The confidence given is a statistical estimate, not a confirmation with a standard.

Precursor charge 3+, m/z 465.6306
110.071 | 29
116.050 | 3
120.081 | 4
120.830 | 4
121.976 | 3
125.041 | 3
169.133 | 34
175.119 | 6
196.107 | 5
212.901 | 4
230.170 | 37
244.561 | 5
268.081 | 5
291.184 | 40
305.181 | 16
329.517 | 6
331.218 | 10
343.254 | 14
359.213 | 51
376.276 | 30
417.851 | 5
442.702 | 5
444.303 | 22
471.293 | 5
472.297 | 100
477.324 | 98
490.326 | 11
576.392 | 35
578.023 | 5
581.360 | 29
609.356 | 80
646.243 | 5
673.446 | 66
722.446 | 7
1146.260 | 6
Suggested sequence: (+229.16)-EIHIPVTK(+229.16) (prob. 99%)
Cleavages seen: 7 of 7 | Source protein: Glycerol kinase 5 (GK5, A0A8C0MBX9) | Residues: 432-439 | Protein's organism: Canis lupus
Fragment assignments: 472.297 b2, 477.324 y2, 609.356 b3, 673.446 y4, 359.213 b1, 230.170 tag ion, 576.392 y3, 376.276 y1, 110.071 imm. H, 581.360 a3, 444.303 a2, 305.181 b3^2+, 331.218 a1, 722.446 b4

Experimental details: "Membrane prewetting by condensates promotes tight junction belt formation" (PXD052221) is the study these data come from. Sample from Canis lupus familiaris. Sample conditions: strain: MDCK-II. Digestion enzyme: trypsin. Instrument for these spectra: Orbitrap Fusion Lumos.